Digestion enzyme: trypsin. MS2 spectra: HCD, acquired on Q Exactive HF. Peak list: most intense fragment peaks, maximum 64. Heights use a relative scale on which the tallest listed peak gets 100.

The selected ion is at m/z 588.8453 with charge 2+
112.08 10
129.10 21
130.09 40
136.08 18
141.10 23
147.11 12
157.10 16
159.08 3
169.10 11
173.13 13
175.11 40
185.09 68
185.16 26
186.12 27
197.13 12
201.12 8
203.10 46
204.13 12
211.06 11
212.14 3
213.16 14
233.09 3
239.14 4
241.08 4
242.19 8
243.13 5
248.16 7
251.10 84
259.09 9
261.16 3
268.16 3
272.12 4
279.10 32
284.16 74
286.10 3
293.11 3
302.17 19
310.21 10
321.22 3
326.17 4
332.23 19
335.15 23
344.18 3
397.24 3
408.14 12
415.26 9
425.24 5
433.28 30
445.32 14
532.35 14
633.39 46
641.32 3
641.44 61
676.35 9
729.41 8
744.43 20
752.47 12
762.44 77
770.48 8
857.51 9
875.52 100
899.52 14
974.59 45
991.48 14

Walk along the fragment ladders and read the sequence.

The precursor ion (m/z 588.8453, charge 2+) has a neutral mass of 1175.676 Da.

y ladder, read from the C-terminal end, beginning with water plus a proton (19.018):
y1 147.11: +128.09 = K
y2 248.16: +101.05 = T
y3 433.28: +185.12 = K(+57.02)
y4 532.35: +99.07 = V
y5 633.39: +101.04 = T
y6 762.44: +129.05 = E
y7 875.52: +113.08 = L/I
y8 974.59: +99.07 = V
Step from the final y ion to the whole peptide (MH+): 202.09 = a gap, perhaps A + M, or T + T

b series, N-terminal end first, starting from the mass of a proton (1.007):
b2 203.10: +202.09 = a gap, perhaps A + M, or T + T
b3 302.17: +99.07 = V

The steps fix (202.09 Da)VLETVK(cam)TK, where a mass stands for residues that they leave open. Leu and Ile weigh the same, so both are written L.

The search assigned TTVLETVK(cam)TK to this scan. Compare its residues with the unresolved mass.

Gap 202.09 -> TT (202.095)
Calculated mass 1175.676 Da; observed 1175.676 Da.

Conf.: good, 90%
Annotation: y1-H2O 129.10; y1-NH3 130.09; y1 147.11; internal TV-CO 173.13; a2 175.11; b2-H2O 185.09; internal VL-CO 185.16; internal TV 201.12; b2 203.10; internal VL 213.16; internal LE 243.13; y2 248.16; b3-H2O 284.16; b3 302.17; internal LET-H2O 326.17; internal LET 344.18; b4-H2O 397.24; y3 433.28; y4 532.35; y5 633.39; y6 762.44; y7-H2O 857.51; y7 875.52; y8 974.59